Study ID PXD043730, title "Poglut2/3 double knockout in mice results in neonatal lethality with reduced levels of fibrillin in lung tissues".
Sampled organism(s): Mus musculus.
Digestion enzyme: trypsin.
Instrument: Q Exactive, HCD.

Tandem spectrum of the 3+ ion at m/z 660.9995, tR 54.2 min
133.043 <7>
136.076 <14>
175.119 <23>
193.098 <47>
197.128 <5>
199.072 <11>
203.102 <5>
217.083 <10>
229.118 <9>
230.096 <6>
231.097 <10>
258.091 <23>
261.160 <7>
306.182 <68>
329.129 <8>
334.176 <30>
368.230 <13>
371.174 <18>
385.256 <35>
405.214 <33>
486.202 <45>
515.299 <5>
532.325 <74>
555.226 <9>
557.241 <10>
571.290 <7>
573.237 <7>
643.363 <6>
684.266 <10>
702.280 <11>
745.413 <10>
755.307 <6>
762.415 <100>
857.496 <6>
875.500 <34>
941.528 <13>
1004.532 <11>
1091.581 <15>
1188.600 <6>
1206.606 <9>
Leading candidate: (+57.02)-YIAPC(+57.02)LDSELTEFPLR, 70%; alternatively anything else, 30%
Precursor neutral mass: 1979.977 Da
Labelled peaks: 133.043 [immonium C(cam)]; 136.076 [immonium Y]; 175.119 [y(1)]; 193.098 [a(1)]; 199.072 [internal-SE-18]; 203.102 [internal-TE-28]; 217.083 [internal-SE]; 229.118 [internal-LD]; 230.096 [internal-PC(+57.02)-28]; 231.097 [internal-TE]; 258.091 [internal-PC(+57.02)]; 306.182 [a(2)]; 329.129 [internal-APC(+57.02)]; 334.176 [b(2)]; 368.230 [y(3)-17]; 371.174 [internal-PC(+57.02)L]; 385.256 [y(3)]; 405.214 [b(3)]; 486.202 [internal-PC(+57.02)LD]; 515.299 [y(4)-17]; 532.325 [y(4)]; 573.237 [internal-PC(+57.02)LDS]; 643.363 [y(5)-18]; 702.280 [internal-PC(+57.02)LDSE]; 762.415 [y(6)]; 857.496 [y(7)-18]; 875.500 [y(7)]; 1091.581 [y(9)]; 1188.600 [y(10)-18]; 1206.606 [y(10)]